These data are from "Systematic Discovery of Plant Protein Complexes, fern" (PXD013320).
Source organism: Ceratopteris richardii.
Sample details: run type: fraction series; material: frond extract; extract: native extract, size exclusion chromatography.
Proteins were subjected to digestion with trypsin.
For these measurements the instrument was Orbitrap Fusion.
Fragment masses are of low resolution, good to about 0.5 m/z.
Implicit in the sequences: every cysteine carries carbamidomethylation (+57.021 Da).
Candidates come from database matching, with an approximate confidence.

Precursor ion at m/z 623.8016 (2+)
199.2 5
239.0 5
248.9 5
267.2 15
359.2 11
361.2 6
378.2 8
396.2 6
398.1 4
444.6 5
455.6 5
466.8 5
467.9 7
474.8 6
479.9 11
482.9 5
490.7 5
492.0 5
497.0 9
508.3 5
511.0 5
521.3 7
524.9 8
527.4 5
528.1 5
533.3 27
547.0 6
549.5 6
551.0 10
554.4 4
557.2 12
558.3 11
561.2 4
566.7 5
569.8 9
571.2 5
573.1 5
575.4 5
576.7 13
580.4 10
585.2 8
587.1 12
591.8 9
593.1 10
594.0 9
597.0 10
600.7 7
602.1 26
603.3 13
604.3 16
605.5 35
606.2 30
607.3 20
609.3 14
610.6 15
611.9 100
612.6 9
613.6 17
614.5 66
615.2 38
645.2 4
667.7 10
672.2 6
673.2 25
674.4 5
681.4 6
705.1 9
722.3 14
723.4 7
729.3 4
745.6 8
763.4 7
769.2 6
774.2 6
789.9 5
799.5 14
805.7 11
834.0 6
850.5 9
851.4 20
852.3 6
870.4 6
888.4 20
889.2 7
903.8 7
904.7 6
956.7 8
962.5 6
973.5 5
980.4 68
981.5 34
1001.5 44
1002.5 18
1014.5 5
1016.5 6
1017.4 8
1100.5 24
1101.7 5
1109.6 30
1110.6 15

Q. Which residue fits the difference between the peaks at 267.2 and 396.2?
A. The difference is 129.0, which corresponds to glutamate (E), residue mass 129.0.

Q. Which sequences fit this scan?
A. HEEEFSEIVK
Reliability: 0.99

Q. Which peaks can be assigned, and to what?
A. 359.2 is y3, 575.4 is y5, 722.3 is y6, 851.4 is y7, 980.4 is y8, 1109.6 is y9, 267.2 is b2, 396.2 is b3, 672.2 is b5, 888.4 is b7, 1001.5 is b8, 1100.5 is b9, 551.0 is b9²⁺, 962.5 is y8-H2O, 378.2 is b3-H2O, 870.4 is b7-H2O, 614.5 is prec-H2O²⁺, 723.4 is y6 isotope, 852.3 is y7 isotope, 981.5 is y8 isotope, 1002.5 is b8 isotope, 1101.7 is b9 isotope, 1110.6 is y9 isotope

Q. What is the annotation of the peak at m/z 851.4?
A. m/z 851.4 is identified as y7, representing the last 7 residues (EFSEIVK), charge 1+.

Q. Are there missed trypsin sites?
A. The peptide contains none.

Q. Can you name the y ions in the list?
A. y3, y5, y6, y7, y8 and y9.

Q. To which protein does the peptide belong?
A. Serine aminopeptidase S33 domain-containing protein (KP509_36G033400, A0A8T2QD91), residues 245 to 254.